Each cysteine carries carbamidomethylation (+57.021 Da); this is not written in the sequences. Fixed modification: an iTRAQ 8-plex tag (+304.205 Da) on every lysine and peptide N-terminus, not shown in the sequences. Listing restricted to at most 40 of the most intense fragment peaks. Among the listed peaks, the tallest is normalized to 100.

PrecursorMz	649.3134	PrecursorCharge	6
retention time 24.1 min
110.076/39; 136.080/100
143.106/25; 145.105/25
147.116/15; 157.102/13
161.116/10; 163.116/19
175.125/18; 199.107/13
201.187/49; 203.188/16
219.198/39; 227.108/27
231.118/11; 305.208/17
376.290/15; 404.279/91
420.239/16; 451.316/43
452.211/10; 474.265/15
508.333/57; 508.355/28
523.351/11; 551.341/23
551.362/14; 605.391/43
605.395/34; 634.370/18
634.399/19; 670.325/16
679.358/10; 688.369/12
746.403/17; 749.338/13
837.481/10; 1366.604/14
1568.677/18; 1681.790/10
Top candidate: VFTANESPPEQNIHFHHEMALYPEYPGK
Reliability: low
Interpreted peaks:
mz,ion
376.290,a1+
404.279,b1+
451.316,y1+
452.211,internal PPEQ
508.333,y2+
523.351,a2+
551.341,b2+
605.391,y3+
634.399,b3-H2O+
837.481,b5+

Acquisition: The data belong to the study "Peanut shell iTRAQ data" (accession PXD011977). The origin of the sample is Arachis hypogaea. iTRAQ-labelled peptides pooled, fractionated by high-pH (pH 9.8) reversed-phase HPLC on a Prominence system, fractions analysed on a TripleTOF 5600. Sample details: run type: fraction series; material: shell; extract: high-pH reversed-phase peptide fraction; itraq channels: mixed treatment conditions. Proteins were subjected to digestion with trypsin. The instrument in this experiment was TripleTOF 5600.